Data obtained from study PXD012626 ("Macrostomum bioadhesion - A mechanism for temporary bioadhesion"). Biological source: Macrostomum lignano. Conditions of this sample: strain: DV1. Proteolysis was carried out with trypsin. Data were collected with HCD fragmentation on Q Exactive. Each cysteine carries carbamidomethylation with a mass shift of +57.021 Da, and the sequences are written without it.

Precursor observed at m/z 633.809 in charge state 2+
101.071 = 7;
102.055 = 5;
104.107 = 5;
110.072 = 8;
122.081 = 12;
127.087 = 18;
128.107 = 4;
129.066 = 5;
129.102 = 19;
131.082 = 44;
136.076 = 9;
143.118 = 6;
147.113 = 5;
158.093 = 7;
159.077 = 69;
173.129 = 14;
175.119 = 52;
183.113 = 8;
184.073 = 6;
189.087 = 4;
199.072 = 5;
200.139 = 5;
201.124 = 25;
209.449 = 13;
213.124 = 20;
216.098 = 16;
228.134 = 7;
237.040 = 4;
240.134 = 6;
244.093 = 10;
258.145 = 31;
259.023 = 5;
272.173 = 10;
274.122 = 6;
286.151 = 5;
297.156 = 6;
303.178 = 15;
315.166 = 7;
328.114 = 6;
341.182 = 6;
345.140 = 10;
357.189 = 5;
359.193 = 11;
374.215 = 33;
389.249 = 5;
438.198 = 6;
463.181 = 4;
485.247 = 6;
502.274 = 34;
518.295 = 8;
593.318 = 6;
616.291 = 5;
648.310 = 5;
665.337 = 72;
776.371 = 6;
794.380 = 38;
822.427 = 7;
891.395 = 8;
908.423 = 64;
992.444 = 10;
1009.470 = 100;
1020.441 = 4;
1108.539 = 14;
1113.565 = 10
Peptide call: SAVTNEYQAQR, 0.99
Modifications: none; Elemental formula: C52H83N17O20; Bond coverage: 9 of 10; Observed mass: 1265.603 Da
Peak assignments: 175.119: y1 +R, 303.178: y2 +Q, 374.215: y3 +A, 502.274: y4 +Q, 665.337: y5 +Y, 794.380: y6 +E, 908.423: y7 +N, 1009.470: y8 +T, 1108.539: y9 +V, 159.077: b2 +SA, 258.145: b3 +V, 359.193: b4 +T, 158.093: y1-NH3, 286.151: y2-NH3, 357.189: y3-NH3, 485.247: y4-NH3, 648.310: y5-NH3, 776.371: y6-H2O, 891.395: y7-NH3, 992.444: y8-NH3, 240.134: b3-H2O, 341.182: b4-H2O, 131.082: a2, 173.129: internal VT-CO, 183.113: internal VT-H2O, 201.124: internal VT, 216.098: internal TN, 244.093: internal NE, 297.156: internal VTN-H2O, 315.166: internal VTN, 345.140: internal TNE, 101.071: imm Q, 102.055: imm E, 136.076: imm Y